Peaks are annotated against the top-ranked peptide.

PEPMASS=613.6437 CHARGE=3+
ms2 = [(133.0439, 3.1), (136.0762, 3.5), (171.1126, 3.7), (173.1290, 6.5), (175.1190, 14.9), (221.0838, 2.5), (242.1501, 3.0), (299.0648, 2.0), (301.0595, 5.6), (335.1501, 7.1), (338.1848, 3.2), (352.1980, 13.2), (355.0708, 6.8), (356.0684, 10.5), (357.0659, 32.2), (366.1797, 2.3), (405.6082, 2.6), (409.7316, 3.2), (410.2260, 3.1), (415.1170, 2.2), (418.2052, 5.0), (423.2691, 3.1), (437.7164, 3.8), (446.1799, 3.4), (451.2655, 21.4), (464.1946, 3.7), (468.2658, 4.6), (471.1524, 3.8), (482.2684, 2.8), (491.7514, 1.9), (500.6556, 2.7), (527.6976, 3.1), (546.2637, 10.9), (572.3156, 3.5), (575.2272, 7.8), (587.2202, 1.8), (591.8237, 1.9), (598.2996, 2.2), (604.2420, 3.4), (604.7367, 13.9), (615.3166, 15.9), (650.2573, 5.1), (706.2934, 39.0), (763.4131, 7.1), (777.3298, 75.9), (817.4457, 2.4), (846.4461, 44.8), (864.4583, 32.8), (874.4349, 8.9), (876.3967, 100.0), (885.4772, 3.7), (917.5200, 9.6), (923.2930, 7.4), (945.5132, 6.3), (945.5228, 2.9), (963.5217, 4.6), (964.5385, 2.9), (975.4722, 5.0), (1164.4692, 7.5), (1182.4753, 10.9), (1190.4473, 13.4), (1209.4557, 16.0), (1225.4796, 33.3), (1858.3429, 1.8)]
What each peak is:
876.40	y7
777.33	y6
846.45	b8-H2O
706.29	y5
864.46	b8
451.27	b4
175.12	y1
352.20	b3
546.26	y4
763.41	b7
945.51	b9-H2O
418.21	y3
975.47	y8
963.52	b9
171.11	int. VA
338.18	int. THV
423.27	a4
133.04	imm. C(cam)
482.27	b9++
Call: ITHVPTNTVVAC(+57.02)QNER
Reliability: firm, 99%
Elemental formula: C76H127N25O26S | Calculated monoisotopic mass: 1837.9105 Da | Precursor mass error: -0.7 ppm | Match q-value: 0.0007 | Precursor neutral mass: 1837.909 Da | Order not fixed by the main ion series: I1-H3, P5-N7, N14-E15

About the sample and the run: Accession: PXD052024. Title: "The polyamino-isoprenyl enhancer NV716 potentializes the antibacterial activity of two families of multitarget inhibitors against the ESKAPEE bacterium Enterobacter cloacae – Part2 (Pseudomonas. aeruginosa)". Taxonomy: Pseudomonas aeruginosa BWHPSA046. Sample details: strain: PAO1; material: total cell lysate; extract: streptavidin enrichment of desthiobiotin-clicked proteins. Digestion was done with trypsin. Analysis was carried out on Q Exactive Plus. Fragment peaks have been charge-reduced to 1+ wherever their charge could be determined.